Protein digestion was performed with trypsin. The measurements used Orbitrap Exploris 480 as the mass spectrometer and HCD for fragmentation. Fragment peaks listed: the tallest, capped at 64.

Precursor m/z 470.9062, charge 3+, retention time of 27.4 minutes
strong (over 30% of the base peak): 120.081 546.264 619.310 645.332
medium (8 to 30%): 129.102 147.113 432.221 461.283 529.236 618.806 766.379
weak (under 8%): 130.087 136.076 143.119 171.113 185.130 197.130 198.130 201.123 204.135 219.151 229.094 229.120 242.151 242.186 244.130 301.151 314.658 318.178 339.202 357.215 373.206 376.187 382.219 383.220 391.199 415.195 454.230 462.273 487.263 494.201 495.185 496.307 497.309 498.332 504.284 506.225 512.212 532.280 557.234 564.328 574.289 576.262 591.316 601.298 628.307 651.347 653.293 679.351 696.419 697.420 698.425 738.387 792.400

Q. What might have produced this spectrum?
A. DKIDFFVNNNGK
Conf.: confident, 99%

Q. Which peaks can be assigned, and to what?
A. Imm-F at 120.08, y5 at 546.26, b5 at 619.31, y6 at 645.33, y1-H2O at 129.10, b6 at 766.38, y5-NH3 at 529.24, y1 at 147.11, y4 at 432.22, y3 at 318.18, int. KIDF at 504.28, y6-NH3 at 628.31, int. ID-CO at 201.12, y1-NH3 at 130.09, y4-NH3 at 415.20, int. NN at 229.09, y2 at 204.14, a5 at 591.32, a6 at 738.39, b2 at 244.13, b5-H2O at 601.30, int. IDF at 376.19, int. ID at 229.12, y3-NH3 at 301.15, int. KI at 242.19, b3-H2O at 339.20, b4-H2O at 454.23, b3 at 357.22, y7 at 792.40, y6-NH3++ at 314.66

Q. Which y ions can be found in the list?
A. y1, y2, y3, y4, y5, y6 and y7.